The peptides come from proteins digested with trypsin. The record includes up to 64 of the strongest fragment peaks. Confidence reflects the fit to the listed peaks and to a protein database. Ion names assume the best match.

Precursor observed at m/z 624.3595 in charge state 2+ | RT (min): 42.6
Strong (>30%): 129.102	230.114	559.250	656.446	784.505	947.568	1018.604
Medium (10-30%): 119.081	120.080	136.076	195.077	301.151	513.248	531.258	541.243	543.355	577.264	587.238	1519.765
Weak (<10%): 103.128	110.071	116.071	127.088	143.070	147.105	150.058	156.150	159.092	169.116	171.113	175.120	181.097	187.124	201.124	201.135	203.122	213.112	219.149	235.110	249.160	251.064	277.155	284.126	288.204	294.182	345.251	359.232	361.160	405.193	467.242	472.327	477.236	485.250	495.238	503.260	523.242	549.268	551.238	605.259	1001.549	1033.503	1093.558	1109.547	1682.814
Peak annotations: immonium Y = 136.076, y1 = 175.120, b2 = 230.114, internal-AY = 235.110, b3-NH3 = 284.126, y2 = 288.204, b3 = 301.151, y4 = 472.327, y6 = 656.446, y7 = 784.505, y8 = 947.568, y9 = 1018.604
Rank 1: TQAYQLALAIR 0.99
Mods: none | Calculated mass: 1246.7034 Da | Error: +0.9 ppm | Share of listed intensity explained: 46% | Cleavages seen: 7 of 10 | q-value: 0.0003 | Neutral mass: 1246.704 Da | Order not fixed by the main ion series: T1-Q2, L6-A7, L8-A9